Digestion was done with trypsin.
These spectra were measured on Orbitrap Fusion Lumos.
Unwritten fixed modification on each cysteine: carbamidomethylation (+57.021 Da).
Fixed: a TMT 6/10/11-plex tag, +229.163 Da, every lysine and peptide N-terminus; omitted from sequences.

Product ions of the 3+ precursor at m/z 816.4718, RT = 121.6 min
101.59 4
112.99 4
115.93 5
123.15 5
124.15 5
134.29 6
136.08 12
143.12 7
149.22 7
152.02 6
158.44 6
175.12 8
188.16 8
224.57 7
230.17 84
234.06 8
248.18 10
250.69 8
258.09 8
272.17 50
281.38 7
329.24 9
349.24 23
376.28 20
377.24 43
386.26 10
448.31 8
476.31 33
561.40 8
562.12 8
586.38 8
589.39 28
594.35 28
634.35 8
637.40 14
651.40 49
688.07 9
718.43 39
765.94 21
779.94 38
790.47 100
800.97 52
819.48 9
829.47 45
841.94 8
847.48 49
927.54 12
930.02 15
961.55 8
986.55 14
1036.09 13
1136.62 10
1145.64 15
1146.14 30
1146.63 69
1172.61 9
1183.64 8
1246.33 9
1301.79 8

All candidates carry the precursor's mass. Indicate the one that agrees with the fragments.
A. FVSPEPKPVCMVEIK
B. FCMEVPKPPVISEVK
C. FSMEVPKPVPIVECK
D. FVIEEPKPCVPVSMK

D. Matched b and y ions stand at 5 for A, 3 for B, 3 for C and 18 for D.

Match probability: 99%
Ion assignments:
790.47: y5
230.17: intact tag
1146.63: y8
800.97: y10++
651.40: b7++
847.48: b5
829.47: b10++
377.24: b1
718.43: b4
779.94: b9++
476.31: b2
594.35: y3
589.39: b3
349.24: a1
376.28: y1
930.02: y12++
986.55: y13++
1036.09: y14++
927.54: b12++
819.48: a5
258.09: int. PC
1301.79: b7
448.31: a2
561.40: a3